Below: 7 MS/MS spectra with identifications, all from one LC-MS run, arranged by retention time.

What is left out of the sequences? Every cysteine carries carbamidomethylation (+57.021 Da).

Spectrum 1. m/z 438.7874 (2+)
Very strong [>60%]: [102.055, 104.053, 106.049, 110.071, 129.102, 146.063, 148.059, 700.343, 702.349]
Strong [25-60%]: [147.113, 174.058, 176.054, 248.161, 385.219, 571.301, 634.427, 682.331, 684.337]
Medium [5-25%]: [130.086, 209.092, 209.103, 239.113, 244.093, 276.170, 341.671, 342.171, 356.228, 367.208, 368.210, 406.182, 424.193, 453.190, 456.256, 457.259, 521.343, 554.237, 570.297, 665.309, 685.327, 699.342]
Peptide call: NKLVFKK 0.90
Assigned peaks:
m/z 129.10: y1-H2O
m/z 130.09: y1-NH3
m/z 147.11: y1
m/z 356.23: b3
m/z 521.34: y4
m/z 634.43: y5

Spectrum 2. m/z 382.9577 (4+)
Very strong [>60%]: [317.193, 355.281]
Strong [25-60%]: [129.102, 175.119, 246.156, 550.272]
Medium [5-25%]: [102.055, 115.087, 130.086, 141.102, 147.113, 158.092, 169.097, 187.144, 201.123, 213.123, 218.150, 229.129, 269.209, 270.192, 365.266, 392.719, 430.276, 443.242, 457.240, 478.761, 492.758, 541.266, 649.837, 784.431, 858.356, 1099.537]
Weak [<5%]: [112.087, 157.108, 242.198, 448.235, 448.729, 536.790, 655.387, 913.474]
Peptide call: LKREQEEADIAAR 0.98
Assigned peaks:
m/z 102.06: immonium E
m/z 112.09: immonium R-NH3
m/z 157.11: y1-H2O
m/z 158.09: y1-NH3
m/z 175.12: y1
m/z 229.13: y2-NH3
m/z 246.16: y2
m/z 317.19: y3
m/z 392.72: b6²⁺
m/z 430.28: y4
m/z 448.24: b7-H2O²⁺
m/z 448.73: b7-NH3²⁺
m/z 457.24: b7²⁺
m/z 492.76: b8²⁺
m/z 541.27: b9-H2O²⁺
m/z 550.27: b9²⁺
m/z 655.39: b5
m/z 784.43: b6
m/z 913.47: b7
m/z 1099.54: b9

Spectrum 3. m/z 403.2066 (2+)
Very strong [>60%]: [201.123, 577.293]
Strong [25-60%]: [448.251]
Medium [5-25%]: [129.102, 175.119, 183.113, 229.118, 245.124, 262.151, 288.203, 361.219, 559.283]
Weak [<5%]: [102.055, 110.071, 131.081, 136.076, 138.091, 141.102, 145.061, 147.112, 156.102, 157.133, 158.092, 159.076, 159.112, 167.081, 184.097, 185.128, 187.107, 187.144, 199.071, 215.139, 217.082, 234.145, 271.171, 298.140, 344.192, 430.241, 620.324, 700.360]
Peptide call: DLESVSR 0.98
Assigned peaks:
m/z 102.06: immonium E
m/z 158.09: y1-NH3
m/z 159.11: internal SV-CO
m/z 175.12: y1
m/z 187.11: internal SV
m/z 199.07: internal ES-H2O
m/z 201.12: a2
m/z 217.08: internal ES
m/z 229.12: b2
m/z 245.12: y2-NH3
m/z 262.15: y2
m/z 344.19: y3-NH3
m/z 361.22: y3
m/z 430.24: y4-H2O
m/z 448.25: y4
m/z 559.28: y5-H2O
m/z 577.29: y5

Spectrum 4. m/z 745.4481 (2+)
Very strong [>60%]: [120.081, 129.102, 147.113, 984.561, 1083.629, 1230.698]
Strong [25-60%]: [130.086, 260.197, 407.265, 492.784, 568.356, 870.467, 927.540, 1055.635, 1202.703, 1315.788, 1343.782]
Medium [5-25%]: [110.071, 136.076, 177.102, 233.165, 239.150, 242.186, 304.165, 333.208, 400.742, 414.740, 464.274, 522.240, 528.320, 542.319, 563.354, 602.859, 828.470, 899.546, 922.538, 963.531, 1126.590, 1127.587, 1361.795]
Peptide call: VRLAQPYVGVFLK 0.99
Assigned peaks:
m/z 120.08: immonium F
m/z 129.10: y1-H2O
m/z 130.09: y1-NH3
m/z 136.08: immonium Y
m/z 147.11: y1
m/z 239.15: b2-NH3
m/z 242.19: y2-H2O
m/z 260.20: y2
m/z 304.17: internal GVF
m/z 333.21: b6²⁺
m/z 407.27: y3
m/z 414.74: b7²⁺
m/z 464.27: b8²⁺
m/z 492.78: b9²⁺
m/z 542.32: b10²⁺
m/z 563.35: y5
m/z 568.36: b5
m/z 828.47: b7
m/z 899.55: a8
m/z 922.54: y8
m/z 927.54: b8
m/z 984.56: b9
m/z 1055.64: a10
m/z 1083.63: b10
m/z 1202.70: a11
m/z 1230.70: b11
m/z 1315.79: a12
m/z 1343.78: b12

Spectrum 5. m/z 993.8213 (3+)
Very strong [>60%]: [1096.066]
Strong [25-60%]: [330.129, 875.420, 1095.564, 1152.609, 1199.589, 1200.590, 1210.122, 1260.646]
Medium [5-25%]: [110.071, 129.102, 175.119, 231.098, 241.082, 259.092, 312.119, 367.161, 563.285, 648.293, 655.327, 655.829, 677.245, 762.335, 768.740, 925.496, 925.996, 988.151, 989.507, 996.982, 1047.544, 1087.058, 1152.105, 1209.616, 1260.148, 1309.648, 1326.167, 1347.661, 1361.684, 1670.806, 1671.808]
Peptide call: EEAMTDLPAGDRLTGIPSHILNSSPSDR 0.99
Assigned peaks:
m/z 110.07: immonium H
m/z 175.12: y1
m/z 231.10: a2
m/z 241.08: b2-H2O
m/z 259.09: b2
m/z 312.12: b3-H2O
m/z 330.13: b3
m/z 563.29: y10²⁺
m/z 648.29: y6
m/z 655.33: y12²⁺
m/z 655.83: y12²⁺ iso1
m/z 677.25: b6
m/z 762.34: y7
m/z 875.42: y8
m/z 925.50: y17²⁺
m/z 926.00: y17²⁺ iso1
m/z 988.15: precursor-NH3³⁺
m/z 1087.06: y21-NH3²⁺
m/z 1095.56: y21²⁺
m/z 1096.07: y21²⁺ iso1
m/z 1152.11: y22²⁺
m/z 1152.61: y22²⁺ iso1
m/z 1209.62: y23²⁺
m/z 1260.15: y24²⁺
m/z 1309.65: y12
m/z 1670.81: b16
m/z 1671.81: b16 iso1

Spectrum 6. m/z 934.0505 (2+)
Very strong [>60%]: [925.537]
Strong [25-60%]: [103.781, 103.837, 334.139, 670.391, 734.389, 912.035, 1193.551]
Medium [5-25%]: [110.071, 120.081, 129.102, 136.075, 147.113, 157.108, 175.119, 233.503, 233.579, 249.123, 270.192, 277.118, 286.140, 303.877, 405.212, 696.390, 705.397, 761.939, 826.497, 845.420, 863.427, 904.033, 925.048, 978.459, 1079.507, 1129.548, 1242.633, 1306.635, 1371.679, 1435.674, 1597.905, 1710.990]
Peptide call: RLPVATIFTTHATLLGR 0.90
Assigned peaks:
m/z 110.07: immonium H
m/z 120.08: immonium F
m/z 157.11: y1-H2O
m/z 175.12: y1
m/z 270.19: b2
m/z 696.39: b13-H2O²⁺
m/z 705.40: b13²⁺
m/z 761.94: b14²⁺
m/z 925.05: precursor-H2O²⁺
m/z 925.54: precursor-NH3²⁺
m/z 1597.91: y15
m/z 1710.99: y16

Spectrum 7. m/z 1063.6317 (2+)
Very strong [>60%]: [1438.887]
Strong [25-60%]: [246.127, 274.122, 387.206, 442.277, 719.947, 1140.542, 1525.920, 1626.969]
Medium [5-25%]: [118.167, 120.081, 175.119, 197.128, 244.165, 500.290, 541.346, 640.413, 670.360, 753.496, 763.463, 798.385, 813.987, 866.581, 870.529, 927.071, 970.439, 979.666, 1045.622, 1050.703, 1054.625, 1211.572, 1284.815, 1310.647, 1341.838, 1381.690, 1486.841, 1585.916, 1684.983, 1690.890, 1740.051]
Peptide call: CILLTSPGPHALLLVVPLGR 0.99
Assigned peaks:
m/z 175.12: y1
m/z 197.13: internal VP
m/z 246.13: a2
m/z 274.12: b2
m/z 387.21: b3
m/z 442.28: y4
m/z 500.29: b4
m/z 541.35: y5
m/z 640.41: y6
m/z 670.36: b6-H2O
m/z 719.95: y14²⁺
m/z 753.50: y7
m/z 763.46: y15²⁺
m/z 813.99: y16²⁺
m/z 866.58: y8
m/z 870.53: y17²⁺
m/z 927.07: y18²⁺
m/z 979.67: y9
m/z 1050.70: y10
m/z 1054.63: precursor-H2O²⁺
m/z 1284.82: y12
m/z 1341.84: y13
m/z 1438.89: y14
m/z 1486.84: b14
m/z 1525.92: y15
m/z 1585.92: b15
m/z 1626.97: y16
m/z 1684.98: b16
m/z 1740.05: y17

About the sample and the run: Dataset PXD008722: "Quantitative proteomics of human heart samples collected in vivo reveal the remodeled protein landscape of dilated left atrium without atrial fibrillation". Source species: Homo sapiens. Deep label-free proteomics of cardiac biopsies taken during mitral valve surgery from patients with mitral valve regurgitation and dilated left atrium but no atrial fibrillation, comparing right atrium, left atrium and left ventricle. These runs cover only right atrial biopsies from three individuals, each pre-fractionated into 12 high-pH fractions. Sample details: material: right atrium biopsy; clinical group: mitral valve regurgitation; fraction: 7. Digestion protease: trypsin. Spectra from Q Exactive, fragmentation method HCD.